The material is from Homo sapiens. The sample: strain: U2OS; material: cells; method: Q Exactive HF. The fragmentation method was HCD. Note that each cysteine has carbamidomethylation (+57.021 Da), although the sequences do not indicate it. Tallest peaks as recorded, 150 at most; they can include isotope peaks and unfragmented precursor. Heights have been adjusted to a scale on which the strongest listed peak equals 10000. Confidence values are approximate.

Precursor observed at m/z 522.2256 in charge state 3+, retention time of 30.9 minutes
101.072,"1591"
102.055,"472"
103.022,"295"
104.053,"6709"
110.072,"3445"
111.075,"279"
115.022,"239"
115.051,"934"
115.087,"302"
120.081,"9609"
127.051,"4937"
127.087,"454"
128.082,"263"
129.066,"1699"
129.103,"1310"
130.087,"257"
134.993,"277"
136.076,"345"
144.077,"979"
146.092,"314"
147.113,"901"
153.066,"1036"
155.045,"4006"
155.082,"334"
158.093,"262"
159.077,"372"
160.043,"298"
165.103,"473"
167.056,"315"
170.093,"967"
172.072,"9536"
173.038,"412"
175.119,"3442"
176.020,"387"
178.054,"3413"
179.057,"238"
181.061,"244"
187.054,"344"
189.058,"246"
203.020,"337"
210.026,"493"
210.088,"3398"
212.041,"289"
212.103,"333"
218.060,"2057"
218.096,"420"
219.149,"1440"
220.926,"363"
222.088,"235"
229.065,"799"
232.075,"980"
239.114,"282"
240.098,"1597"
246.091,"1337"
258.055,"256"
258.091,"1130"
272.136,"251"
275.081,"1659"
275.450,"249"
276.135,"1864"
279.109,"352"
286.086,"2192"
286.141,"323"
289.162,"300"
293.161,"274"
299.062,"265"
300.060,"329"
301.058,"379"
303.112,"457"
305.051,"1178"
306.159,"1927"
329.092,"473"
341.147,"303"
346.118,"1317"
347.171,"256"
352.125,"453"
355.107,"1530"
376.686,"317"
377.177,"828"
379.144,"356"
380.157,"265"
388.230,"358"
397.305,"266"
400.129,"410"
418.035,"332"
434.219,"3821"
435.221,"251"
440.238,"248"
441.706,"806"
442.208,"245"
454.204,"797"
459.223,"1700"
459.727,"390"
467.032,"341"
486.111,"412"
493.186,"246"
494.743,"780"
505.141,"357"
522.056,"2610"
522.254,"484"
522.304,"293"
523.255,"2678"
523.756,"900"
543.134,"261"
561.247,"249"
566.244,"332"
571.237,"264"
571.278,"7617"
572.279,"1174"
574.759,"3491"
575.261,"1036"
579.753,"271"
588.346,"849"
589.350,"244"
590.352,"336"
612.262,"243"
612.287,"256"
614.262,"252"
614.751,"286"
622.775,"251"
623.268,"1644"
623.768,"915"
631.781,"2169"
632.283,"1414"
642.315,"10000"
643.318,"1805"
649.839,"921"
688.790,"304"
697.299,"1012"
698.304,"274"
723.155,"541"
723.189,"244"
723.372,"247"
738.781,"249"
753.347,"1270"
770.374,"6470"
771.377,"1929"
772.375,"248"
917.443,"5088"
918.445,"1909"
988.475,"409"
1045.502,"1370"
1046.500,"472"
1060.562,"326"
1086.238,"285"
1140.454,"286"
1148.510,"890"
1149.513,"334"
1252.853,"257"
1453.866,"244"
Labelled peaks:
imm Q 101.072
imm M 104.053
imm H 110.072
imm H iso1 111.075
imm F 120.081
int(GA) 129.066
y(1)-NH3 158.093
y(1) 175.119
int(CG) 218.060
a(2) 218.096
b(2)-NH3 229.065
b(2) 246.091
int(NC) 275.081
int(FQ) 276.135
y(4)²⁺ 286.141
y(2) 306.159
int(AFQ) 347.171
y(6)-NH3²⁺ 377.177
y(3) 434.219
y(3) iso1 435.221
y(7)²⁺ 459.223
y(7)²⁺ iso1 459.727
y(8)²⁺ 494.743
y(4) 571.278
y(4) iso1 572.279
y(5) 642.315
y(5) iso1 643.318
y(6)-NH3 753.347
y(6) 770.374
y(6) iso1 771.377
y(6) iso2 772.375
y(7) 917.443
y(7) iso1 918.445
y(8) 988.475
y(9) 1045.502
y(9) iso1 1046.500
Putative IDs: {"NMNCGAFQAHQMR": 0.99}
Modified residues: only the fixed ones; Formula: C62H97N23O19S3; Monoisotopic mass: 1563.6493 Da; Error: +3.6 ppm; Intensity explained: 49%; Bond coverage: 10 of 12; From protein: E3 ubiquitin-protein ligase TRIM33 (TRIM33, Q9UPN9); Protein positions: 579-591; Organism: Homo sapiens; Precursor neutral mass: 1563.655 Da